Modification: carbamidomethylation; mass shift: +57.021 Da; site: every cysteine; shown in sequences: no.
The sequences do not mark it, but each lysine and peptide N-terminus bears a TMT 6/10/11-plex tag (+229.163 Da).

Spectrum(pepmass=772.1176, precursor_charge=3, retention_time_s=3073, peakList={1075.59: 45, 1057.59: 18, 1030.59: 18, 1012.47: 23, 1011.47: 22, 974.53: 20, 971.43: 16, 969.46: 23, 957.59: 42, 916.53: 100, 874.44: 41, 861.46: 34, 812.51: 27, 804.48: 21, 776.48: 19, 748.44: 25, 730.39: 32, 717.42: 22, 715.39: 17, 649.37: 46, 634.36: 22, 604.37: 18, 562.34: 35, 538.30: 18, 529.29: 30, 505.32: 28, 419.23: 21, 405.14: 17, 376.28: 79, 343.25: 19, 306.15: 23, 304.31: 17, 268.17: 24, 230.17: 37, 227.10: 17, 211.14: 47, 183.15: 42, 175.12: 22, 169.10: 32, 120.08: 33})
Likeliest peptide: IYPEEITPLLPAVSGEK (near certain, 99%)
PTMs: only the fixed ones
Formula: C102[13C]8H178N20[15N]2O31
Theoretical neutral mass: 2313.3237 Da
Error: +3.1 ppm
Explained intensity: 43%
Neutral mass: 2313.331 Da
Order not shown by the fragments: Y2-E5, P8-L10, P11-A12
Peaks accounted for:
916.53	y7
376.28	y1
649.37	y4
1075.59	b7
230.17	cleaved tag
562.34	y3
861.46	b5
505.32	y2
748.44	y5
268.17	int PAV
974.53	b6
343.25	b1
1057.59	b7-H2O

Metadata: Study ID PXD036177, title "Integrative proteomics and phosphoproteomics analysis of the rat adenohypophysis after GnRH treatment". The sample was sourced from Rattus norvegicus. Sample details: material: adenohypophysis; multiplexed conditions: negative control and GnRH (gonadorelin) treated. Protein cleavage by trypsin. Spectra were recorded on Q Exactive HF using HCD fragmentation.